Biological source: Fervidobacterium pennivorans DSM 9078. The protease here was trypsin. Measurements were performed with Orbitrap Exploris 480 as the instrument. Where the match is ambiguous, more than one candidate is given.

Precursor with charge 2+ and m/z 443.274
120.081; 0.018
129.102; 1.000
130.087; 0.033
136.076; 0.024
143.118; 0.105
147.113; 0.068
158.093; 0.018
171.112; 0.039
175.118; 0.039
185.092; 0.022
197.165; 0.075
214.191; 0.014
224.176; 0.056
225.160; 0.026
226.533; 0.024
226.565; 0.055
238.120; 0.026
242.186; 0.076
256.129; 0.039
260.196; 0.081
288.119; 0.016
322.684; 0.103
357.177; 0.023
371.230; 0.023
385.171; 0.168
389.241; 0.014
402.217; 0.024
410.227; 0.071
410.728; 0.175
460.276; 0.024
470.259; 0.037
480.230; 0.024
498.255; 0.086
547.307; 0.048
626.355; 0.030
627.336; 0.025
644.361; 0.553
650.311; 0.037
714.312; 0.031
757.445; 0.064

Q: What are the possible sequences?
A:
- KLPSAELK, probability 99%

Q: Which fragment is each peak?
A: 129.102 -> y1-H2O, 130.087 -> y1-NH3, 147.113 -> y1, 214.191 -> a2, 224.176 -> b2-H2O, 225.160 -> b2-NH3, 238.120 -> internal PSA-H2O, 242.186 -> b2, 256.129 -> internal PSA, 260.196 -> y2, 288.119 -> internal SAE, 322.684 -> y6^2+, 371.230 -> y3-H2O, 385.171 -> internal PSAE, 389.241 -> y3, 460.276 -> y4, 498.255 -> internal PSAEL, 547.307 -> y5, 626.355 -> b6, 627.336 -> y6-NH3, 644.361 -> y6, 757.445 -> y7